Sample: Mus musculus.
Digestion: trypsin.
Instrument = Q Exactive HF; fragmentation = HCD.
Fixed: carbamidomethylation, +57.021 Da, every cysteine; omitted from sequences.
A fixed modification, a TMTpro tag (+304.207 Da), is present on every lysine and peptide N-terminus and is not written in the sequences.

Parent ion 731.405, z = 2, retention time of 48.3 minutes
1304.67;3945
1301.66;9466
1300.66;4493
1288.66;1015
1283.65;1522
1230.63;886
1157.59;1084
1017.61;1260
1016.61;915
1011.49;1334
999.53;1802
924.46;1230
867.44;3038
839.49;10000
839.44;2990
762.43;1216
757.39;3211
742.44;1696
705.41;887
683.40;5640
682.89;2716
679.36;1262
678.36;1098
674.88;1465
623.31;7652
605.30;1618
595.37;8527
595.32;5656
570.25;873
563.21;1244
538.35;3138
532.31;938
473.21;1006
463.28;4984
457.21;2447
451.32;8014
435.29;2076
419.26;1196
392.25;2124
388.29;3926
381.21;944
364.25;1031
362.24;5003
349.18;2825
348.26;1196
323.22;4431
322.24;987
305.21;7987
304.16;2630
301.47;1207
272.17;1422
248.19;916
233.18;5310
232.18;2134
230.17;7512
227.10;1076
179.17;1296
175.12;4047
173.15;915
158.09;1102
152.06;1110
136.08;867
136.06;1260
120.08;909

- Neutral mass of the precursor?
  Applying (m/z − 1.00728) × 2 yields 1460.795 Da.

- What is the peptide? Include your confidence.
  GTCPFGSK (0.99)

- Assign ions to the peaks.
  451.32 is y1 +K, 538.35 is y2 +S, 595.37 is y3 +G, 742.44 is y4 +F, 839.49 is y5 +P, 999.53 is y6 +C, 362.24 is b1 +G, 463.28 is b2 +T, 623.31 is b3 +C, 867.44 is b5 +PF, 924.46 is b6 +G, 1011.49 is b7 +S, 605.30 is b3-H2O, 435.29 is a2, 595.32 is a3, 839.44 is a5, 120.08 is imm F, 305.21 is cleaved tag

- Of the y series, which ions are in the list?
  y1, y2, y3, y4, y5 and y6.

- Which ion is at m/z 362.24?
  What appears at m/z 362.24 is b1, namely the first residue (G), charge 1+.